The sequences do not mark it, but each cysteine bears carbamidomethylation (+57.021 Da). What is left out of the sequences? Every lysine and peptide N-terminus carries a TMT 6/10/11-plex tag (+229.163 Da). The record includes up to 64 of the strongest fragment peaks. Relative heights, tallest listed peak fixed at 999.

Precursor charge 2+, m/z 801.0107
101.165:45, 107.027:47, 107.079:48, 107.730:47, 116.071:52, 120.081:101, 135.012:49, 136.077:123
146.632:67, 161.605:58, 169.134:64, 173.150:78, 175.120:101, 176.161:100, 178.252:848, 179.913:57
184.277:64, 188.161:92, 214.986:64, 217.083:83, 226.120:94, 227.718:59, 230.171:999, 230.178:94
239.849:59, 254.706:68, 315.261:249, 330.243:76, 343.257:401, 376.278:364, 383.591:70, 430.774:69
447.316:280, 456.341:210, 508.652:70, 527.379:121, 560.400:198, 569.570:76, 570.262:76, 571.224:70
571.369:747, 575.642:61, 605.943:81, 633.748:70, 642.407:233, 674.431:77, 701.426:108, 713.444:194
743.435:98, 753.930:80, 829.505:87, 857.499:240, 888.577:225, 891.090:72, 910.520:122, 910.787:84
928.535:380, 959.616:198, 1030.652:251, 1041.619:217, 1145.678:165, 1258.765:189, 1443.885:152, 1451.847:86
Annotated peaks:
y1: 376.28
y2: 447.32
y3: 560.40
y7: 888.58
y8: 959.62
y9: 1030.65
y10: 1145.68
y11: 1258.77
b1: 343.26
b2: 456.34
b3: 571.37
b4: 642.41
b5: 713.44
b7: 857.50
b8: 928.54
b9: 1041.62
b8-H2O: 910.52
a1: 315.26
a7: 829.51
intact tag: 230.17
Best match: ILDAAGSAILAK
Confidence: confident
Mods: only the fixed ones; Theoretical neutral mass: 1599.9965 Da; Precursor mass error: +6.4 ppm; Bond coverage: 10 of 11; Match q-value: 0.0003; Source protein: Vitamin B12 dependent methionine synthase activation region (Dhaf_3878, B8FSA6); Protein positions: 122-133; Peptide ends: one end was not made by the enzyme; Stretches of unproven order: G6-S7

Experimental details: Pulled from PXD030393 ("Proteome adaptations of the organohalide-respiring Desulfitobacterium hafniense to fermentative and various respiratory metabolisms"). The sample comes from Desulfitobacterium hafniense DCB-2. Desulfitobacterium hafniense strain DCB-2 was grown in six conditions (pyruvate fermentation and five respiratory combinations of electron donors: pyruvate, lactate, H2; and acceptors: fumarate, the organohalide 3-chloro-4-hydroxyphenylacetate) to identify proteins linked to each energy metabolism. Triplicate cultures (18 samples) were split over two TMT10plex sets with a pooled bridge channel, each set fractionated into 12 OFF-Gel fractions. Recorded for this sample: strain: DCB-2; material: cells; extract: OFF-Gel peptide fraction; fraction: 07. The enzyme used for digestion was trypsin. Precursors were fragmented using HCD; instrument: Orbitrap Fusion Lumos.